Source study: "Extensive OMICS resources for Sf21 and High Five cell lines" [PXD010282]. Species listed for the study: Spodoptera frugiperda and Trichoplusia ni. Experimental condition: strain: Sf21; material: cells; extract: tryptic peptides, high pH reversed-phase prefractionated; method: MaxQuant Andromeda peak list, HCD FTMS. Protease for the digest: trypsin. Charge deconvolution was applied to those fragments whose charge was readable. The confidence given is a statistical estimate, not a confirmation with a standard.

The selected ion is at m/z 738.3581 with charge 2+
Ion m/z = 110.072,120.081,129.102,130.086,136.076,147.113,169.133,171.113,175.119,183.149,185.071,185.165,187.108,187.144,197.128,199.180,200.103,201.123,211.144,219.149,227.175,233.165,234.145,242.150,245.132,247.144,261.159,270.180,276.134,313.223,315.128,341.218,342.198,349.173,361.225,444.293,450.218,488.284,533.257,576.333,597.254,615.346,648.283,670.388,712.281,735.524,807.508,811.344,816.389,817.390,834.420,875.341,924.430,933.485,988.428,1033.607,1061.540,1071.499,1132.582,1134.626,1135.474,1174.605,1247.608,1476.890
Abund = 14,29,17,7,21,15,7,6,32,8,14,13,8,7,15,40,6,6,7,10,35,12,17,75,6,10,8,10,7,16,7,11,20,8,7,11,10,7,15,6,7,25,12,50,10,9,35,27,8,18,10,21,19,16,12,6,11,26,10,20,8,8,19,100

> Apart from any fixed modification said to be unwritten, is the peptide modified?
Yes. Modification entry: oxidation on M9.

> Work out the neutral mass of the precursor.
(m/z − 1.00728) × 2 = 1474.702 Da.

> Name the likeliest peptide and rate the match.
AGLVFIYDM[Oxidation]TDSK
Match confidence: 99%

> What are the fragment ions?
147.113 y1 +K, 234.145 y2 +S, 349.173 y3 +D, 450.218 y4 +T, 597.254 y5 +M[Oxidation], 712.281 y6 +D, 875.341 y7 +Y, 988.428 y8 +I, 242.150 b3 +AGL, 341.218 b4 +V, 488.284 b5 +F, 129.102 y1-H2O, 130.086 y1-NH3, 533.257 y5-CH4SO, 648.283 y6-CH4SO, 811.344 y7-CH4SO, 924.430 y8-CH4SO, 1071.499 y9-CH4SO, 313.223 a4, 270.180 internal GLV, 120.081 imm. F, 136.076 imm. Y

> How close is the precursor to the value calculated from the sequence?
Calculated m/z: 738.3580; error: +0.2 ppm.

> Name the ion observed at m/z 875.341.
Identity of m/z 875.341: y7 - the last 7 residues (YDMTDSK), charge 1+.

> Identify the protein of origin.
Tyrosine-protein phosphatase non-receptor type 9 (LOC118274090, A0A9R0ENS8, Spodoptera frugiperda), residues 145 to 157; the same sequence is also encoded elsewhere (other genes: 2).

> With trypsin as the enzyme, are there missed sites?
None.